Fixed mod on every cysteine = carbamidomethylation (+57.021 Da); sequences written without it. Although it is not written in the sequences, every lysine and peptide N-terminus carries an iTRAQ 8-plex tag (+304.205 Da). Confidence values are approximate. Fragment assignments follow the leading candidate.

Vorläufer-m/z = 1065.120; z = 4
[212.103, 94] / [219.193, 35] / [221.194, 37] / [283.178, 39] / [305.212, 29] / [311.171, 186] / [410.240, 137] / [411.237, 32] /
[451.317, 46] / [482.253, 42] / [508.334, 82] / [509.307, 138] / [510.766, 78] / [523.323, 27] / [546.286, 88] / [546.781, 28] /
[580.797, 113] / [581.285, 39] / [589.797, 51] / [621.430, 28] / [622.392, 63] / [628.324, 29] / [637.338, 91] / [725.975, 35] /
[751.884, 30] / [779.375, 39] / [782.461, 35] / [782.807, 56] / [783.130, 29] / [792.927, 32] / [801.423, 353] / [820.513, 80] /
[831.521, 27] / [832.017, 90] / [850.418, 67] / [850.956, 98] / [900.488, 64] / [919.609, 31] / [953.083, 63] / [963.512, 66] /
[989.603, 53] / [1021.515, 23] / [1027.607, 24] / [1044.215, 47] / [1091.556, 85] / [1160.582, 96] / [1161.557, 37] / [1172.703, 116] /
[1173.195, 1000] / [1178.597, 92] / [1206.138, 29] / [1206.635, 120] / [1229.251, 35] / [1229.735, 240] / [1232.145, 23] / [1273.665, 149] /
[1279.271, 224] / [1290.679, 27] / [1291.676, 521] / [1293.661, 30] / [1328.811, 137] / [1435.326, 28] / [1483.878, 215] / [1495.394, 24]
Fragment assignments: 451.317 [y1], 508.334 [y2], 621.430 [y3], 820.513 [y6], 725.975 [y9++], 832.017 [y11++], 953.083 [y13++], 1173.195 [y17++], 782.461 [y17+++], 1229.735 [y18++], 1279.271 [y19++], 1328.811 [y20++], 1483.878 [y23++], 989.603 [y23+++], 850.418 [b5], 963.512 [b6], 1091.556 [b8], 1178.597 [b9], 1291.676 [b10], 1160.582 [b9-H2O], 1161.557 [b9-NH3], 1273.665 [b10-H2O], 212.103 [int. PN], 311.171 [int. PNV], 410.240 [int. PNVV], 509.307 [int. PNVVV], 622.392 [int. PNVVVL], 305.212 [whole tag]
What it could be:
  NESSQLGASLPNVVVLPTELELPDKVVGAALGK [0.99]
Formula: C169[13C]21H322N47[15N]3O58; Calculated mass: 4256.4400 Da; Intensity explained: 67%; Bonds covered: 16 of 32; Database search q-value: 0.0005; Protein: Regulator of chromosome condensation (PHATRDRAFT_50520, B7GED0); Residues: 286-318; Species: Phaeodactylum tricornutum; Measured neutral mass: 4256.451 Da

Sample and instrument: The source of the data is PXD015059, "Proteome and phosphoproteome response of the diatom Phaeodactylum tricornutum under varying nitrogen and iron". Species of origin: Phaeodactylum tricornutum. Proteins were cut into peptides with trypsin. The spectra were recorded on LTQ Orbitrap Velos.